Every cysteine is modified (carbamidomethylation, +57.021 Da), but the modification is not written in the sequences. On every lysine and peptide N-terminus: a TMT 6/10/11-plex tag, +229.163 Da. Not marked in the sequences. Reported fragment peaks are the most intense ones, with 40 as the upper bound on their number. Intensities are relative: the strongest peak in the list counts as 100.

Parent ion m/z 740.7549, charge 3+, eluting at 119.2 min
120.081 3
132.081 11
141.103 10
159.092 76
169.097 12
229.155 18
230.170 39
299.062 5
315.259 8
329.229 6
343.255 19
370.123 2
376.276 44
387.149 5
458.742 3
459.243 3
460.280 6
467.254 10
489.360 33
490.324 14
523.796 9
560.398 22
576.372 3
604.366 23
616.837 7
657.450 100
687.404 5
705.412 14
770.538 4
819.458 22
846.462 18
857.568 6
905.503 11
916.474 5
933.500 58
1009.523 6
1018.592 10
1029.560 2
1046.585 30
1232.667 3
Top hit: IFNTNNLWMSLPAIK, confident, 99%
Mods: only the fixed ones
Precursor mass error: -5.1 ppm
Share of listed intensity explained: 85%
Bonds covered: 14 of 14
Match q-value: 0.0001
Measured neutral mass: 2219.243 Da
Residues the ladder does not order: none
Peak annotations:
120.081 → F immonium
141.103 → internal PA-28
159.092 → W immonium
169.097 → internal PA
230.170 → tag ion
315.259 → a1
329.229 → y4^2
343.255 → b1
376.276 → y1
489.360 → y2
490.324 → b2
560.398 → y3
576.372 → a3
604.366 → b3
657.450 → y4
687.404 → b4-18
705.412 → b4
770.538 → y5
819.458 → b5
857.568 → y6
905.503 → a6
916.474 → b6-17
933.500 → b6
1018.592 → a7
1029.560 → b7-17
1046.585 → b7
1232.667 → b8

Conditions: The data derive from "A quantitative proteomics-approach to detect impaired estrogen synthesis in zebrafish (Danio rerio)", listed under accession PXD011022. The sample under study is from Danio rerio. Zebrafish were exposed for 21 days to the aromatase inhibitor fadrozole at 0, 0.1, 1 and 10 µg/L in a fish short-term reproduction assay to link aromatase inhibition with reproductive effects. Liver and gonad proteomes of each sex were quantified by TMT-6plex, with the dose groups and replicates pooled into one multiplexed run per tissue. Recorded for this sample: material: liver; time: 21 days exposure. For digestion, trypsin was used. The spectra were recorded on Q Exactive.